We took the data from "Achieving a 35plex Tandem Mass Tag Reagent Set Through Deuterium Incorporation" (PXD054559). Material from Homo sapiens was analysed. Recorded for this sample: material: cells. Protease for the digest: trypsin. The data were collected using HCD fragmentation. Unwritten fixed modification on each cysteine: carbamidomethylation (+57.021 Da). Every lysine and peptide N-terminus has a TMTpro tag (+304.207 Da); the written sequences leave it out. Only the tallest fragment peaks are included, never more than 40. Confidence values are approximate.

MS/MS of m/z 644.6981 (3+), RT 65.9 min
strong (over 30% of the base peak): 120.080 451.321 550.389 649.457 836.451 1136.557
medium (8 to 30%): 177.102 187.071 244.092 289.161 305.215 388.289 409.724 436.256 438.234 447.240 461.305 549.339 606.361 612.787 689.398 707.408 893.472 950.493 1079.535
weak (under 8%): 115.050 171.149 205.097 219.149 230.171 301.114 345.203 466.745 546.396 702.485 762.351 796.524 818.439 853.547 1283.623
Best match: MLGTEGGEGFVVK (99%)
PTMs: only the fixed ones; Molecular formula: C74[13C]14H144N16[15N]4O25S; Monoisotopic mass: 1931.0683 Da; Protein's organism: Homo sapiens; Precursor neutral mass: 1931.072 Da; Residues the ladder does not order: none
Interpreted peaks: {"internal-GG": 115.050, "immonium F": 120.080, "internal-GF-CO": 177.102, "internal-EG": 187.071, "internal-GF": 205.097, "internal-EGG": 244.092, "internal-GGEG": 301.114, "tag ion": 305.215, "b1": 436.256, "y1": 451.321, "b2": 549.339, "y2": 550.389, "b3": 606.361, "y3": 649.457, "b4-H2O": 689.398, "b4": 707.408, "y4": 796.524, "b5-H2O": 818.439, "b5": 836.451, "y5": 853.547, "b6": 893.472, "b7": 950.493, "b8": 1079.535, "b9": 1136.557, "b10": 1283.623}